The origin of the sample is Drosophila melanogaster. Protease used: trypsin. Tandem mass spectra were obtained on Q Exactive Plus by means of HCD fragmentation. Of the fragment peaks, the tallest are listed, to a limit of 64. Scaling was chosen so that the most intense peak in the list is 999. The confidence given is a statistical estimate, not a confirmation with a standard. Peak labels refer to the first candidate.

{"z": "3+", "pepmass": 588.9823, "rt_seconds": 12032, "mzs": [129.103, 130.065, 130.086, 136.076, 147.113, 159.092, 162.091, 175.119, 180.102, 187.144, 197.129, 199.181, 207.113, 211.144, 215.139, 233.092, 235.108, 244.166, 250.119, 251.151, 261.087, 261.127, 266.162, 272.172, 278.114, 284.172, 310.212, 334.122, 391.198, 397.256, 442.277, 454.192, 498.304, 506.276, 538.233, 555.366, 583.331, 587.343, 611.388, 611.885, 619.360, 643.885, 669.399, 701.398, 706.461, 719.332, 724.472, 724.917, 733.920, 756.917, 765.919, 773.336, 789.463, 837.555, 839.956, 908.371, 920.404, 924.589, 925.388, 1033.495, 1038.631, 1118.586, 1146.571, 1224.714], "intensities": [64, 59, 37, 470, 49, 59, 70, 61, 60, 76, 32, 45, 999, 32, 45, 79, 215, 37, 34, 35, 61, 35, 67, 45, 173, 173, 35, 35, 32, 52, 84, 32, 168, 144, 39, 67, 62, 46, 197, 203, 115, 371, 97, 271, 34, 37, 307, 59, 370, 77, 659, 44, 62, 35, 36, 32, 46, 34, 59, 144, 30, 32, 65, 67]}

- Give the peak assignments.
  {"a2": 207.113, "y13²⁺": 765.919, "y11²⁺": 643.885, "y13-CH4SO²⁺": 733.920, "y12²⁺": 701.398, "b2": 235.108, "y11-CH4SO²⁺": 611.885, "b9": 1033.495, "y4": 506.276, "y5": 619.360, "y12-CH4SO²⁺": 669.399, "y4-CH4SO": 442.277, "y13-H2O²⁺": 756.917, "y5-CH4SO": 555.366, "b10": 1146.571, "y7": 789.463, "y1": 175.119, "y10²⁺": 587.343, "M[Oxidation]L internal": 261.127, "a10": 1118.586}

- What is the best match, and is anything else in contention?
  SFEDIRVEGIIAM[Oxidation]LR - 99%
Probable co-eluting peptide: YNIM[Oxidation]WNSILLTLHK, charge 3, m/z 587.99; its peaks: y1 147.113, b2 278.114, y2 284.172, b3 391.198, y3 397.256, y4 498.304, b4 538.233, y5 611.388, y6 724.472, y7 837.555, y8 924.589, b7 925.388, y9 1038.631, y10 1224.714